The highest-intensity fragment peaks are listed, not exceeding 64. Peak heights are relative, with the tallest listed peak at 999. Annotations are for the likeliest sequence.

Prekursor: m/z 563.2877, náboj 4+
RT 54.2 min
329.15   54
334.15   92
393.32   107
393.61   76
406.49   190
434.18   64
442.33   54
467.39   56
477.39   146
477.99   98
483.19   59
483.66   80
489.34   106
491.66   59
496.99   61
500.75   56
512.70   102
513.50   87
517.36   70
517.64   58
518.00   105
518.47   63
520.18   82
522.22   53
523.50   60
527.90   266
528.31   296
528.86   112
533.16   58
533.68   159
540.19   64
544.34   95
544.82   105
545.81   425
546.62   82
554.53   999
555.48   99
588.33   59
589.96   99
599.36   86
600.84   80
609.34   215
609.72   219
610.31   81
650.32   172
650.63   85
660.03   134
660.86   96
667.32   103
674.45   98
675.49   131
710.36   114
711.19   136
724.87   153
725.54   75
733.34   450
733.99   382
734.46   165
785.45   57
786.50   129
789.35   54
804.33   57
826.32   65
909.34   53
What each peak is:
- 667.32: y6
- 477.39: y9²⁺
- 527.90: y10²⁺
- 609.34: y11²⁺
- 660.03: y12²⁺
- 733.34: y13²⁺
- 544.34: b4
- 329.15: b5²⁺
- 785.45: b6
- 393.32: b6²⁺
- 517.36: b8²⁺
- 650.32: y6-NH3
- 589.96: b9-H2O²⁺
Call: KTWQLQFTYTASQPGTHQK
Reliability: confident
Other contenders: -
Formula: C102H152N28O30
Intensity explained: 24%
Bonds covered: 8 of 18
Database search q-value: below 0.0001

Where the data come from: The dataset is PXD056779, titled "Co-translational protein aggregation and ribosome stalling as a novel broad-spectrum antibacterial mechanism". The biological material was derived from Escherichia coli. Experimental condition: material: cells. Digestion of the proteins employed trypsin. MS used: LTQ Orbitrap Elite. Fragment masses are of low resolution, good to about 0.5 m/z.